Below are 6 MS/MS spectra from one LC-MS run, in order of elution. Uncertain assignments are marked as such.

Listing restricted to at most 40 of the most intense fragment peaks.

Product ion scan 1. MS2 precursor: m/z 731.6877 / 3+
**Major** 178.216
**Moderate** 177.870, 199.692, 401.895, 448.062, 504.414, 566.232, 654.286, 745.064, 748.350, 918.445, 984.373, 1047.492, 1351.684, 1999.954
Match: HEANNPQLK(gg)EGLQNMEAR
Estimated confidence: low
Annotation: y6 = 748.35, y8 = 918.45, y9 = 1047.49, b5 = 566.23

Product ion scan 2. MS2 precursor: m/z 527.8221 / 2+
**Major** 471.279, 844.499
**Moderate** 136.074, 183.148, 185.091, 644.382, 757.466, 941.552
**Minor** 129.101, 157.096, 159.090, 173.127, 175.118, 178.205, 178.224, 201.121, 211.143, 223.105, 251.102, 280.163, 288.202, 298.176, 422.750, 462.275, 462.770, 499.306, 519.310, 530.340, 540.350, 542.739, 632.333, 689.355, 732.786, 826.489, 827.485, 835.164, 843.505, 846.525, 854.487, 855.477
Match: LPSLNK(gg)LR
Estimated confidence: very high
Error: +0.2 ppm
Bonds covered: 7 of 7
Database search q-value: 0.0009
Stretches of unproven order: none
Annotation: y1 = 175.12, y2 = 288.20, y3 = 530.34, y4 = 644.38, y5 = 757.47, y6 = 844.50, y6(2+) = 422.75, y7 = 941.55, y7(2+) = 471.28, b2 = 211.14, b3 = 298.18, y6-H2O = 826.49, y7-H2O(2+) = 462.28, y7-NH3(2+) = 462.77, b3-H2O = 280.16, a2 = 183.15, parent-NH3(2+) = 519.31, int. PS-CO = 157.10, int. SL-CO = 173.13, int. PS = 185.09, int. SL = 201.12

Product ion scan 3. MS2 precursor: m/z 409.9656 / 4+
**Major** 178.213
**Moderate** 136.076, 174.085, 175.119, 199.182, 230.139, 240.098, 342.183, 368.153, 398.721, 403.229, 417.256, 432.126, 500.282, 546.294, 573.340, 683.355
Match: QQELDNLLHEK(gg)R
Estimated confidence: high
Error: +0.3 ppm
Bonds covered: 5 of 11
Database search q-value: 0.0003
Stretches of unproven order: Q1-L7
Annotation: y1 = 175.12, y2 = 417.26, y3 = 546.29, y4 = 683.36, y4(2+) = 342.18, y5(2+) = 398.72, b2-NH3 = 240.10, b3-H2O = 368.15

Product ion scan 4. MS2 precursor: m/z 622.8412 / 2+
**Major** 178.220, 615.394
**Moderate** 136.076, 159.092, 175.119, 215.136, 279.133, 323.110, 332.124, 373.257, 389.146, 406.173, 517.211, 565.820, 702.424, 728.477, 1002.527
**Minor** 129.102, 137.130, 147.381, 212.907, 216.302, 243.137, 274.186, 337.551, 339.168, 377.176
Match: (pyro)-QGYGQIK(gg)VVR
Estimated confidence: very high
Error: +0.4 ppm
Bonds covered: 7 of 9
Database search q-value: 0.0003
Stretches of unproven order: Q1-Y3
Annotation: y1 = 175.12, y2 = 274.19, y3 = 373.26, y4 = 615.39, y5 = 728.48, b3 = 332.12, b4 = 389.15, int. GYGQ = 406.17, immonium Y = 136.08

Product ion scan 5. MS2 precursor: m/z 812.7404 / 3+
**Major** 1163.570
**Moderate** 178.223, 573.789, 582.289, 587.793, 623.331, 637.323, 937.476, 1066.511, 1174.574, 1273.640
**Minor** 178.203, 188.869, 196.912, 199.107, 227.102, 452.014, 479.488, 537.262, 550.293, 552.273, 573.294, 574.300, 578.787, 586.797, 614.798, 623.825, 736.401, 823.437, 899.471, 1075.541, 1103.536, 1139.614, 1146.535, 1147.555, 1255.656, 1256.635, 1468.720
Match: TPK(gg)EKEEFAVPENSSVQQFK
Estimated confidence: low
Not ruled out: TPKEK(gg)EEFAVPENSSVQQFK (low)
These differ only in where the modification sits.
Annotation (top candidate): y4 = 550.29, y6 = 736.40, y7 = 823.44, y8 = 937.48, y9 = 1066.51, y10 = 1163.57, y10(2+) = 582.29, b2 = 199.11, b8 = 1103.54, b8(2+) = 552.27, b9 = 1174.57, b9(2+) = 587.79, b10 = 1273.64, b10(2+) = 637.32, y10-NH3 = 1146.54, b9-H2O(2+) = 578.79, a8 = 1075.54, int. PE = 227.10

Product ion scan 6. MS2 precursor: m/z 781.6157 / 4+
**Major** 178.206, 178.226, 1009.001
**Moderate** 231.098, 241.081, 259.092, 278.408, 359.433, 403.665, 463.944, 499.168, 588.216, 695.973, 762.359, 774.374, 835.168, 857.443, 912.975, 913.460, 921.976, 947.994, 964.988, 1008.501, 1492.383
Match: EEEEAFASSQSSQGAQSLTFSKFEEK(gg)K
Estimated confidence: very low
Not ruled out: EEEEAFASSQSSQGAQSLTFSK(gg)FEEKK (very low)
These differ only in where the modification sits.
Annotation (top candidate): y14(2+) = 857.44, y16(2+) = 964.99, y17(2+) = 1008.50, b2 = 259.09, b5 = 588.22, b2-H2O = 241.08, b4-H2O = 499.17, a2 = 231.10, y17(2+)+i = 1009.00

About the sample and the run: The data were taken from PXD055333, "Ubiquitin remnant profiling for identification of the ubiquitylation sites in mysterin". Biological source: Homo sapiens. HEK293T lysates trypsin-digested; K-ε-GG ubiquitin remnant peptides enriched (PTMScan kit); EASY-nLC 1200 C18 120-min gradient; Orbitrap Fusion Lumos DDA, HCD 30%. Sample details: strain: HEK293T; material: cells; genotype: mysterin ATPase mutant (K2426A/K2775A) overexpression; extract: K-ε-GG ubiquitin remnant peptide enrichment. Enzyme: trypsin. The instrument in this experiment was Orbitrap Fusion Lumos; ions were fragmented by HCD.